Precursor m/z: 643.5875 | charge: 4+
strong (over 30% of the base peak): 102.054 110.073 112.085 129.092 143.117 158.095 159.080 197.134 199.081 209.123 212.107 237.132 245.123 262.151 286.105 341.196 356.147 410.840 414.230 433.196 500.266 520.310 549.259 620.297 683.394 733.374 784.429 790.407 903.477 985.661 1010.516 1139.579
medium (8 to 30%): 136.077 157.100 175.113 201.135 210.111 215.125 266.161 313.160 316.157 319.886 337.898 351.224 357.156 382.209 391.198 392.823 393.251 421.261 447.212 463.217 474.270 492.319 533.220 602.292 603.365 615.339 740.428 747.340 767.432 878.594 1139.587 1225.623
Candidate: LGIHVYTPEEISSELLGLASAESR (confidence 99%)
Elemental formula: C113H183N29O39
Mass error: -0.7 ppm
Bonds covered: 12 of 23
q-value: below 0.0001
Species: Corynebacterium glutamicum
Fragment assignments: imm E (102.054) | imm H (110.073) | imm Y (136.077) | a_2 (143.117) | y_1-NH3 (158.095) | int HV (237.132) | y_2-NH3 (245.123) | y_2 (262.151) | int PEE (356.147) | y_3 (391.198) | b_4 (421.261) | y_5 (549.259) | y_6-H2O (602.292) | y_6 (620.297) | b_6 (683.394) | y_7 (733.374) | b_7 (784.429) | y_8 (790.407) | y_9 (903.477) | b_9 (1010.516) | b_10 (1139.579)

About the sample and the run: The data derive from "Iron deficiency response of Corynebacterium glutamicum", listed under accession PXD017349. Derived from Corynebacterium glutamicum ATCC 13032. Digest: trypsin. The peptides were measured on TripleTOF 6600.